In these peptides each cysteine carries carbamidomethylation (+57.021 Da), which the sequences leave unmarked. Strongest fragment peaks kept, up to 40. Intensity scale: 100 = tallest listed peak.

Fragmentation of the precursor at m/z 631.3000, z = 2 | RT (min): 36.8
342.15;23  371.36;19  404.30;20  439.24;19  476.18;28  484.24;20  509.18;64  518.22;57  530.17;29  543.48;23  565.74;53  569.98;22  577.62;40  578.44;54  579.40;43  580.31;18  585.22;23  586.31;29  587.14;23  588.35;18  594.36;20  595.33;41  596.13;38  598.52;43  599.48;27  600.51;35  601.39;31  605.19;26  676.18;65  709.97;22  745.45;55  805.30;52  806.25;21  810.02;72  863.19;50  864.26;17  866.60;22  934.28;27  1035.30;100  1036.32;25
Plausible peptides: {"LLTEEAEDADR": "confident, 99%"}
PTMs: none
Elemental formula: C51H84N14O23
Calculated monoisotopic mass: 1260.5834 Da
Error: +1.6 ppm
Explained intensity: 32%
Bonds covered: 6 of 10
Residues the ladder does not order: D8-R11
Explained peaks:
476.18 y4
605.19 y5
676.18 y6
805.30 y7
934.28 y8
1035.30 y9
518.22 y9²⁺
586.31 b5
439.24 b4-H2O
806.25 y7 iso1
1036.32 y9 iso1

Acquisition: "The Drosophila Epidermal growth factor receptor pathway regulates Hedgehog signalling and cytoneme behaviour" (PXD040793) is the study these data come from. The sample under study is from Drosophila melanogaster. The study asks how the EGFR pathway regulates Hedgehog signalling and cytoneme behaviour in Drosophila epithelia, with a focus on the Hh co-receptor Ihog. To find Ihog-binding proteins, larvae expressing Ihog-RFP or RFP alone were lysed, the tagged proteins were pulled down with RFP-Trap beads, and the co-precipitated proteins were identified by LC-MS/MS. The sample: material: whole larvae; genotype: act-Gal4, Gal80ts > UAS-Ihog-RFP; treatment: RFP-Trap pull-down of Ihog-RFP; time: 18 h transgene expression; extract: RFP-Trap immunoprecipitate. Digestion was done with trypsin. Spectra were acquired by CID fragmentation; the instrument was LTQ Orbitrap Velos. Expect fragment mass errors of up to 0.5 m/z.